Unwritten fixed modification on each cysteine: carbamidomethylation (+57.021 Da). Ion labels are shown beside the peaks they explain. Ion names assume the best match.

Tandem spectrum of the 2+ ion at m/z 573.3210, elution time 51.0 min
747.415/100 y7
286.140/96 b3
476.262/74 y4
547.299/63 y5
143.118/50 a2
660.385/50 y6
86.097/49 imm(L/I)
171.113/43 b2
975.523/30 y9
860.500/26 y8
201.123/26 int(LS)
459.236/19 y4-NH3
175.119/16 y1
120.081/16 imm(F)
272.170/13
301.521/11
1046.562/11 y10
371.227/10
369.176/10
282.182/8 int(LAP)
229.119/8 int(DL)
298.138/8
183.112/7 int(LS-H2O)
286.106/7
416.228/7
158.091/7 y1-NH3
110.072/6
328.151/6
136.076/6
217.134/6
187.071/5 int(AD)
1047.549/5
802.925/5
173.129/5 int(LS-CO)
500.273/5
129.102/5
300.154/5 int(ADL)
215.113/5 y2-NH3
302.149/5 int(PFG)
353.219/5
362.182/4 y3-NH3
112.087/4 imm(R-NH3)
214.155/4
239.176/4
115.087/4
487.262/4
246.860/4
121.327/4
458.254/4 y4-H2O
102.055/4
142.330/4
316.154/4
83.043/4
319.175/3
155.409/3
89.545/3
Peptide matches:
- VADLSLAPFGR, confident
Monoisotopic mass: 1144.6241 Da | Taxon: Streptomyces peucetius | Neutral mass: 1144.627 Da | Residues whose order the peaks leave open: P8-G10

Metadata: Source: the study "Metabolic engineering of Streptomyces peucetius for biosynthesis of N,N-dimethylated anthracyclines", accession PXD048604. Derived from Streptomyces peucetius subsp. caesius. The enzyme used for digestion was trypsin. Instrument: Q Exactive HF, HCD.